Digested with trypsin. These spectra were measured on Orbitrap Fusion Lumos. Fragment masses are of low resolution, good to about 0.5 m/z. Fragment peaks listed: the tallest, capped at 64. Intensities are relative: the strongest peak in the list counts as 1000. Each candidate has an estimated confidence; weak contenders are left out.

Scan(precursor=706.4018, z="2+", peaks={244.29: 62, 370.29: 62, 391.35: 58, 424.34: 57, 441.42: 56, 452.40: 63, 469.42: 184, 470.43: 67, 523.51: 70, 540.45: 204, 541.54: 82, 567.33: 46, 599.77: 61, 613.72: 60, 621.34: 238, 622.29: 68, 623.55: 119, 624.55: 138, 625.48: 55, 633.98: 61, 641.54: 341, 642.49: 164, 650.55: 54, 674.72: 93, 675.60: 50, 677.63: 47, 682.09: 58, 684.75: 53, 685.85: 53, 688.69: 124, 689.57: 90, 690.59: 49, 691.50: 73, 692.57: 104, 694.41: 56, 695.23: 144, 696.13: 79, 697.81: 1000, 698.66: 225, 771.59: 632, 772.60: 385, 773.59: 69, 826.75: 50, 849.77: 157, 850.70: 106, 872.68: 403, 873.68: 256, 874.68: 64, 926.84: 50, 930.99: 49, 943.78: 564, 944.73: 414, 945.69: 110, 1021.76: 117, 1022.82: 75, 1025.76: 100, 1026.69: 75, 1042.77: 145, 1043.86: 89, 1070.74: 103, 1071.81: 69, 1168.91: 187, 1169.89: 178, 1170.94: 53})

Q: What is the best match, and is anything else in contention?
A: AGQLVATPSPVFPK, firm, 99%

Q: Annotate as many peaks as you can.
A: 244.29 is y2; 370.29 is b4; 391.35 is y3; 441.42 is a5; 452.40 is b5-NH3; 469.42 is b5; 470.43 is b5 isotope; 523.51 is b6-NH3; 540.45 is b6; 541.54 is b6 isotope; 623.55 is b7-H2O; 624.55 is b7-NH3; 625.48 is b7-NH3 isotope; 641.54 is b7; 642.49 is b7 isotope; 674.72 is y6; 675.60 is y6 isotope; 697.81 is parent-H2O^2; 771.59 is y7; 772.60 is y7 isotope; 872.68 is y8; 873.68 is y8 isotope; 943.78 is y9; 944.73 is y9 isotope; 1021.76 is b11; 1022.82 is b11 isotope; 1025.76 is y10-NH3; 1026.69 is y10-NH3 isotope; 1042.77 is y10; 1043.86 is y10 isotope; 1168.91 is b12

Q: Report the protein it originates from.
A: methionine--tRNA ligase (SELMODRAFT_155208, D8SGU7), residues 481 to 494 (shared; other genes: 1).